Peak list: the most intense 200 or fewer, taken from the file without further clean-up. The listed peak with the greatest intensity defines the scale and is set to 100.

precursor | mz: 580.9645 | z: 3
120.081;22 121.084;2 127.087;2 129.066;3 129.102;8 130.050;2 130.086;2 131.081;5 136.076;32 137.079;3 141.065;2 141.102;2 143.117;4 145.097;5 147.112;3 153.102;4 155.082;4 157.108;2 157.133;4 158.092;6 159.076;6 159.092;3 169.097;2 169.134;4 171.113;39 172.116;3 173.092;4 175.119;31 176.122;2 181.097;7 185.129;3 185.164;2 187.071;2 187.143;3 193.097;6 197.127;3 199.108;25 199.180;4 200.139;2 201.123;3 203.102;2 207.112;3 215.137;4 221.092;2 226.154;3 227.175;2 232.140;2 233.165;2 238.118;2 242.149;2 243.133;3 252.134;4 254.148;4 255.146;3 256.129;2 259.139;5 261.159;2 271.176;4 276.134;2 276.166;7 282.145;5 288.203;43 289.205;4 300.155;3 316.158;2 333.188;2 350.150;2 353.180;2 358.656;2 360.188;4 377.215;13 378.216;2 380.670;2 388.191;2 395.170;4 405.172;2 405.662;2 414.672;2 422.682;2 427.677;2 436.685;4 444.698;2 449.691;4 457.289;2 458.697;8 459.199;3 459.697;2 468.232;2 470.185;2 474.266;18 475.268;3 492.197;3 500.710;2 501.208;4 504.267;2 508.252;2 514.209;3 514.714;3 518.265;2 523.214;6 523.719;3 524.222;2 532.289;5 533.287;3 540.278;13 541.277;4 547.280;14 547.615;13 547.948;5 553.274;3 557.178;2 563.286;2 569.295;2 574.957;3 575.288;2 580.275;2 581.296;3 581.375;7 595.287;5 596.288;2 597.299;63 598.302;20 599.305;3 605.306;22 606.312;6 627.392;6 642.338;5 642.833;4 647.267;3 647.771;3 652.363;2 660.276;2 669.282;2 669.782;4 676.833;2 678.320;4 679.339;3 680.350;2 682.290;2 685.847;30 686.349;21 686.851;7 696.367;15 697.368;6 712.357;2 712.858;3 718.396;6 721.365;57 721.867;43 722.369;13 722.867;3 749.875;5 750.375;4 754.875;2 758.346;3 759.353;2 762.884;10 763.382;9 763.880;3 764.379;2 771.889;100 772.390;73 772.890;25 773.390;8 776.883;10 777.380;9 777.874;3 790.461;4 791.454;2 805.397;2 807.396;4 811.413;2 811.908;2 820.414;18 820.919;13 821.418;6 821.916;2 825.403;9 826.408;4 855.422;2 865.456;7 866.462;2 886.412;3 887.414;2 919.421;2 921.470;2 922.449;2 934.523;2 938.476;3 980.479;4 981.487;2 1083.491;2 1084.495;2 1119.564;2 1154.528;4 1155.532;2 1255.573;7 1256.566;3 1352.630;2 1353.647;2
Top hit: TPTASFRDFLMGEIR
Reliability: 99%
Next best: none found
Molecular formula: C77H121N21O23S
Calculated monoisotopic mass: 1739.8665 Da
Mass error: +3.0 ppm
Bond coverage: 11 of 14
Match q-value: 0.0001
Source protein: Pyruvate:ferredoxin oxidoreductase (Moth_0064, Q2RMD6)
Position in protein: 1121-1135
Species: Moorella thermoacetica
Precursor neutral mass: 1739.872 Da
Fragment ions: 120.081 -> Imm-F | 121.084 -> Imm-F iso1 | 131.081 -> AS-28 internal | 141.065 -> AS-18 internal | 145.097 -> TA-28 internal | 155.082 -> TA-18 internal | 157.108 -> y1-18 | 158.092 -> y1-17 | 159.076 -> AS internal | 171.113 -> a2 | 172.116 -> a2 iso1 | 173.092 -> TA internal | 175.119 -> y1 | 176.122 -> y1 iso1 | 181.097 -> b2-18 | 187.071 -> GE internal | 199.108 -> b2 | 215.137 -> EI-28 internal | 233.165 -> FL-28 internal | 243.133 -> EI internal | 261.159 -> FL internal | 271.176 -> y2-17 | 282.145 -> b3-18 | 288.203 -> y2 | 289.205 -> y2 iso1 | 300.155 -> b3 | 353.180 -> b4-18 | 474.266 -> y4 | 475.268 -> y4 iso1 | 532.289 -> RDFL internal | 547.280 -> y14^3 | 547.615 -> y14^3 iso1 | 547.948 -> y14^3 iso2 | 574.957 -> prec-18^3 | 575.288 -> prec-18^3 iso1 | 605.306 -> y5 | 606.312 -> y5 iso1 | 685.847 -> y11^2 | 686.349 -> y11^2 iso1 | 686.851 -> y11^2 iso2 | 712.357 -> y12-18^2 | 712.858 -> y12-17^2 | 718.396 -> y6 | 721.365 -> y12^2 | 721.867 -> y12^2 iso1 | 722.369 -> y12^2 iso2 | 722.867 -> y12^2 iso3 | 762.884 -> y13-18^2 | 763.382 -> y13-18^2 iso1 | 763.880 -> y13-18^2 iso2 | 764.379 -> y13-18^2 iso3 | 771.889 -> y13^2 | 772.390 -> y13^2 iso1 | 772.890 -> y13^2 iso2 | 773.390 -> y13^2 iso3 | 811.413 -> y14-18^2 | 811.908 -> y14-18^2 iso1 | 820.414 -> y14^2 | 820.919 -> y14^2 iso1 | 821.418 -> y14^2 iso2 | 821.916 -> y14^2 iso3 | 865.456 -> y7 | 866.462 -> y7 iso1 | 980.479 -> y8 | 981.487 -> y8 iso1

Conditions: Taxon: Moorella thermoacetica ATCC 39073. Recorded for this sample: strain: ATCC 39073; material: spores; treatment: sporulation at 55 °C; medium: meat liver agar; extract: total spore protein extract. Digest: trypsin. Mass spectrometer: Exactive Plus. Fragmentation method: HCD.